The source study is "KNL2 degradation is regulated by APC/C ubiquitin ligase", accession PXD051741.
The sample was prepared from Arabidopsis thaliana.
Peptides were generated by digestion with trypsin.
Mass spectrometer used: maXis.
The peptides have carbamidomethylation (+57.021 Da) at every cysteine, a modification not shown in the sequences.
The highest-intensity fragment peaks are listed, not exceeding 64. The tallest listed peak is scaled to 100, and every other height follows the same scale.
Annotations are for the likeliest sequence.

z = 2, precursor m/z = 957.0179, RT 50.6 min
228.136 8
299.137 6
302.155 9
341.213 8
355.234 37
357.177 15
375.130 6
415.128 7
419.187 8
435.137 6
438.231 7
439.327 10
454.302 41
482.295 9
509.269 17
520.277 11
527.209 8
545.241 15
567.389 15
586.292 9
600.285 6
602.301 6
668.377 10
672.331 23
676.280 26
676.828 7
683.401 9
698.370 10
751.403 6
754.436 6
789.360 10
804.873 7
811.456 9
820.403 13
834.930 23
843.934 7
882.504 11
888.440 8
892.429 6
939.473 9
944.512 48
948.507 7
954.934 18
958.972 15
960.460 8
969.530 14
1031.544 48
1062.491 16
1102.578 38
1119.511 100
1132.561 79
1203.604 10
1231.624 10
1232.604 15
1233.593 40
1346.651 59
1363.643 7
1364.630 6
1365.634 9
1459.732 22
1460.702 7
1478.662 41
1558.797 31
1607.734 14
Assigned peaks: [(1346.651, "y12"), (1031.544, "y9"), (944.512, "y8"), (454.302, "b4"), (1102.578, "y10"), (355.234, "b3"), (1558.797, "y14"), (834.930, "y15-H2O^2+"), (1459.732, "y13"), (567.389, "b5"), (969.530, "b9"), (520.277, "y4"), (1231.624, "y11"), (811.456, "b7"), (843.934, "y15^2+"), (948.507, "parent-NH3^2+")]
Suggested sequence: LIQVLDEASPVEVMELK
Probability: 99%
Mods: none
Formula: C85H145N19O28S
Calculated monoisotopic mass: 1912.0227 Da
Intensity explained: 37%
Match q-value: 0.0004
Peptide ends: one end was not made by the enzyme
Residues the ladder does not order: P10-V13, M14-K17